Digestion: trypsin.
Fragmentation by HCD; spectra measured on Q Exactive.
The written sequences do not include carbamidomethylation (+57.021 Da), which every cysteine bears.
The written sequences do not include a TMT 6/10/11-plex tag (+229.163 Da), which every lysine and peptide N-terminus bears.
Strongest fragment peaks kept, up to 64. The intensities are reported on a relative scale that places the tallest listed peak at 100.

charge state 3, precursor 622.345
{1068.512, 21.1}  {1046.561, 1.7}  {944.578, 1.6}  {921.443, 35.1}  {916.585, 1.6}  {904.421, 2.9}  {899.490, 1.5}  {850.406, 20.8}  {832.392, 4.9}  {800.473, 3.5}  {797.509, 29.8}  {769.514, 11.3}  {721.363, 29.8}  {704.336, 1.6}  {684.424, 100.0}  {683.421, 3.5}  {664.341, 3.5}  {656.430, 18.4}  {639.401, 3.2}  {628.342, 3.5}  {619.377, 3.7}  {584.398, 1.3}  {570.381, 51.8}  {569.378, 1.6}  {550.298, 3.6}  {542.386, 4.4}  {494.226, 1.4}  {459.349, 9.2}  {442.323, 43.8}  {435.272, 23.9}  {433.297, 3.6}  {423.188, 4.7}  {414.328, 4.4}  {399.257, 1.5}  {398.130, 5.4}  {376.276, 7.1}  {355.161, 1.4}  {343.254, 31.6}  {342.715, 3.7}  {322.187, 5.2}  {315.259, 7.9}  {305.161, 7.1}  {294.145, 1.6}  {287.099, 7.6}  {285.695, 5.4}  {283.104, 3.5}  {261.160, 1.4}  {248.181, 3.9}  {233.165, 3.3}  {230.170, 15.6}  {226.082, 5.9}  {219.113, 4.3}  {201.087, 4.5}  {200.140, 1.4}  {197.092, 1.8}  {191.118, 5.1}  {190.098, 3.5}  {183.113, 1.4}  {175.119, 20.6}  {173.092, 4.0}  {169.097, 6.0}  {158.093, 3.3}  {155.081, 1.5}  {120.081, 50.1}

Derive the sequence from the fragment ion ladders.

The neutral mass calculated from the precursor m/z 622.345 and charge 3+ is 1864.013 Da.

y series read C-terminus first; origin at water plus a proton (19.018):
y1 175.119: +156.101 = R
y2 322.187: +147.068 = F
y3 435.272: +113.085 = L/I
y4 550.298: +115.026 = D
y5 664.341: +114.043 = N
y6 721.363: +57.022 = G
y7 850.406: +129.043 = E
y8 921.443: +71.037 = A
y9 1068.512: +147.069 = F
Final y -> MH+: 796.51 = an unassigned stretch

b ions in order from the N-terminus, measured from a proton (1.007):
b1 343.254: +342.247 = L/I with the terminal +229.16
b2 442.323: +99.069 = V
b3 570.381: +128.058 = Q
b4 684.424: +114.043 = N
b5 797.509: +113.085 = L/I
b6 944.578: +147.069 = F

Peptide matched to the spectrum: LVQNLFAEGNDLFR, computed mass 1864.005 Da. The masses do not tell L from I, so that choice is not read from the ladders.

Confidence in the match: 0.99
Explained peaks: 120.081 immonium F | 158.093 y1-NH3 | 173.092 AE-CO internal | 175.119 y1 | 191.118 FA-CO internal | 201.087 AE internal | 219.113 FA internal | 230.170 cleaved tag | 233.165 LF-CO internal | 261.160 LF internal | 287.099 GND internal | 305.161 y2-NH3 | 315.259 a1 | 322.187 y2 | 343.254 b1 | 414.328 a2 | 435.272 y3 | 442.323 b2 | 542.386 a3 | 550.298 y4 | 570.381 b3 | 656.430 a4 | 664.341 y5 | 684.424 b4 | 704.336 y6-NH3 | 721.363 y6 | 769.514 a5 | 797.509 b5 | 832.392 y7-H2O | 850.406 y7 | 904.421 y8-NH3 | 916.585 a6 | 921.443 y8 | 944.578 b6 | 1068.512 y9